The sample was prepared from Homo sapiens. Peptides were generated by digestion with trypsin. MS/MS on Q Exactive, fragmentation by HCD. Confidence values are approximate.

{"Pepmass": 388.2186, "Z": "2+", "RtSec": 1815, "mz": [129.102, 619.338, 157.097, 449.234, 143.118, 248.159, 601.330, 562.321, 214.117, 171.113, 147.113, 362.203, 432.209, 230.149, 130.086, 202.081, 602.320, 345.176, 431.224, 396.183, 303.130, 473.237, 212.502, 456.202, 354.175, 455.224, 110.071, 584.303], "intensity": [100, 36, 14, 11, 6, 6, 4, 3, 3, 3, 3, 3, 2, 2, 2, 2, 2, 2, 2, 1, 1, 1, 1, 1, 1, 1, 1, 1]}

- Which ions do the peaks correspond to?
  y(1) +K at 147.113, y(2) +T at 248.159, y(3) +N at 362.203, y(4) +S at 449.234, y(5) +L at 562.321, y(6) +G at 619.338, b(2) +GV at 157.097, b(3) +G at 214.117, y(1)-NH3 at 130.086, y(2)-H2O at 230.149, y(3)-NH3 at 345.176, y(4)-H2O at 431.224, y(4)-NH3 at 432.209, y(6)-H2O at 601.330, y(6)-NH3 at 602.320, a(2) at 129.102, int(GL-CO) at 143.118, int(GL) at 171.113, int(SN) at 202.081, int(SNT) at 303.130

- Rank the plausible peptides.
  GVGLSNTK [very strong, 99%]

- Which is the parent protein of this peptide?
  D-glucuronyl C5-epimerase (GLCE, O94923), residues 361 to 368.

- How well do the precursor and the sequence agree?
  The deviation from the calculated m/z of 388.2191 is -1.2 ppm.

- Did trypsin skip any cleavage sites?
  Missed cleavages: none.